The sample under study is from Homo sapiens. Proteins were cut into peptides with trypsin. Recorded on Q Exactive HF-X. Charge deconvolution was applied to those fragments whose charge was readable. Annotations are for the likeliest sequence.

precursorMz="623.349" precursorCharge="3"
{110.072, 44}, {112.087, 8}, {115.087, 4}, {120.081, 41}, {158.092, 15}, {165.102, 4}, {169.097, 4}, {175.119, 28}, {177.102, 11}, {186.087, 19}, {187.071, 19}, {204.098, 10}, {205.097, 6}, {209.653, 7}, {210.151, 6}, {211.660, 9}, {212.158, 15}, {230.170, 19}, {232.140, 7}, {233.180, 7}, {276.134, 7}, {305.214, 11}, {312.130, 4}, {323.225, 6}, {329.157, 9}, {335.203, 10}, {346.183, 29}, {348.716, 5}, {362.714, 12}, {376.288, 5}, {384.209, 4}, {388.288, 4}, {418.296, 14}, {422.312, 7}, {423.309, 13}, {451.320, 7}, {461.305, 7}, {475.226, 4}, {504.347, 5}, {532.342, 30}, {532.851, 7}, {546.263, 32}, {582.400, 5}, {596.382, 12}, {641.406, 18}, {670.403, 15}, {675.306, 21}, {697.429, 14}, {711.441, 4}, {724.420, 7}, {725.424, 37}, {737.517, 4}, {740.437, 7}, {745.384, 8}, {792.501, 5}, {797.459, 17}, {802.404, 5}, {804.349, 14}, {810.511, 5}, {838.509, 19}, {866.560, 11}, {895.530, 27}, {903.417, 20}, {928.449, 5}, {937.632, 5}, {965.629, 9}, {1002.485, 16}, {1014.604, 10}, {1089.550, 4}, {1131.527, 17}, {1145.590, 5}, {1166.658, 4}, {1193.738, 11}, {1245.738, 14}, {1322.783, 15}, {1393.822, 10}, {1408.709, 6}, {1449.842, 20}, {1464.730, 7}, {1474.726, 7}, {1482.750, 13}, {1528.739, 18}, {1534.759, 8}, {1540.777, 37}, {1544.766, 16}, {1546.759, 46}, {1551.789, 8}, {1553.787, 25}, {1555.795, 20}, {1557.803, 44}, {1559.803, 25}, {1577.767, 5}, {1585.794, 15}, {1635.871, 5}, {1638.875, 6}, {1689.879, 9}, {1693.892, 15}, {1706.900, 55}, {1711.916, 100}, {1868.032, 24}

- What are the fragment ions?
  y1 175.12; y2 232.14; y3 346.18; y4 475.23; y5 546.26; y6 675.31; y7 804.35; y8 903.42; y9 1002.49; y10 1131.53; b1 737.52; b2 866.56; b3 965.63; b4²⁺ 532.85; b5 1193.74; b6 1322.78; b7 1393.82; y1-NH3 158.09; y3-NH3 329.16; a3 937.63; precursor 1868.03; imm(R-NH3) 112.09; cleaved tag 305.21

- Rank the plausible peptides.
  (+304.21)-K(+304.21)EVVEEAENGR
Assignment confidence: 99%

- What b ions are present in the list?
  b1, b2, b3, b4, b5, b6 and b7.

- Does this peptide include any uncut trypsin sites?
  missed=1; after K1.